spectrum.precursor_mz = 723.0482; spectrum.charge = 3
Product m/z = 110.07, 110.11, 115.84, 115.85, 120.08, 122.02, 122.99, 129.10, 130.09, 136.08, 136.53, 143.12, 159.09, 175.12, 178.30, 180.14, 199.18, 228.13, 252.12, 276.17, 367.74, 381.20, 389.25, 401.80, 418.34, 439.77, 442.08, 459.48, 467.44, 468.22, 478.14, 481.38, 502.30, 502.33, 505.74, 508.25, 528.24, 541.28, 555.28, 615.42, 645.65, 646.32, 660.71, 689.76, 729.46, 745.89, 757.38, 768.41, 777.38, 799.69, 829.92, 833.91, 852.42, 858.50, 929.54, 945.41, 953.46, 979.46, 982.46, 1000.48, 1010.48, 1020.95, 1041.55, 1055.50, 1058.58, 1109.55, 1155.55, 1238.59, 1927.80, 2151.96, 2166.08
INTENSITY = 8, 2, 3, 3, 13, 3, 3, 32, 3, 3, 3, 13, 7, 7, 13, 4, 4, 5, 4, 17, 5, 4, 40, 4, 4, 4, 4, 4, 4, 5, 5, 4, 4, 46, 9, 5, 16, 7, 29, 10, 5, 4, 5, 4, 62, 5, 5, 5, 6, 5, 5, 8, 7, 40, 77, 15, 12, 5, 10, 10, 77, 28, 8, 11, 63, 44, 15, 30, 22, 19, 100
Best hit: (cam)-WFHPNITGVEAENLLLTR - 40% / WFH(cam)PNITGVEAENLLLTR - 35%
Observed mass: 2166.123 Da
Matched peaks for the first candidate: y1 at 175.12; y2 at 276.17; y3 at 389.25; y4 at 502.33; y5 at 615.42; y6 at 729.46; y7 at 858.50; y8 at 929.54; y9 at 1058.58; b3 at 528.24; b6 at 852.42; b7 at 953.46; b8 at 1010.48; b8^2+ at 505.74; b9 at 1109.55; b9^2+ at 555.28; b10 at 1238.59; y9-NH3 at 1041.55; b11-H2O^2+ at 646.32; NI internal at 228.13; imm H at 110.07; imm F at 120.08; imm W at 159.09

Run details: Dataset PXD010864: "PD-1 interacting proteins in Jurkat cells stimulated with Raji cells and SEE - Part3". Biological source: Homo sapiens. Sample conditions: strain: Jurkat T cells with Raji B cells; material: cell lysate; extract: Strep-Tactin affinity purification of PD-1 complexes. Proteins were subjected to digestion with trypsin. Acquisition instrument: Orbitrap Fusion Lumos. These are deconvoluted peaks, so an ion of higher charge, the precursor included, can appear at its 1+ m/z.